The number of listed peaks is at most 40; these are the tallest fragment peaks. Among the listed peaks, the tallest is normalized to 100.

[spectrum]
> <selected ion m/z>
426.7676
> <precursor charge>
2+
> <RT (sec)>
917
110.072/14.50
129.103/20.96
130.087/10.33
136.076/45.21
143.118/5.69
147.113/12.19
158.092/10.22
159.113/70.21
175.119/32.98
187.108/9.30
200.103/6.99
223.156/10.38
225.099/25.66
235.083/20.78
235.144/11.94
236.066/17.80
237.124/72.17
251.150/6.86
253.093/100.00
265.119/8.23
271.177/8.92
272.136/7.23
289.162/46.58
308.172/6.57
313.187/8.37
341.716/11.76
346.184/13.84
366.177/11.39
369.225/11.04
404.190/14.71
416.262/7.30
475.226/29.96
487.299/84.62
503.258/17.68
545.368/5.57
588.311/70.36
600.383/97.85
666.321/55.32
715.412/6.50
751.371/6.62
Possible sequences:
1) VAHLATLK (low)
Neutral mass: 851.521 Da
Matched peaks: 110.072 [H immonium], 129.103 [y1-H2O+], 130.087 [y1-NH3+], 143.118 [a2+], 147.113 [y1+], 308.172 [b3+], 341.716 [y6++], 545.368 [y5+]

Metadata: Biological source: Moorella thermoacetica ATCC 39073. The sample: strain: ATCC 39073. Proteins were proteolysed with trypsin. How were the spectra acquired? On Orbitrap Fusion Lumos, using HCD.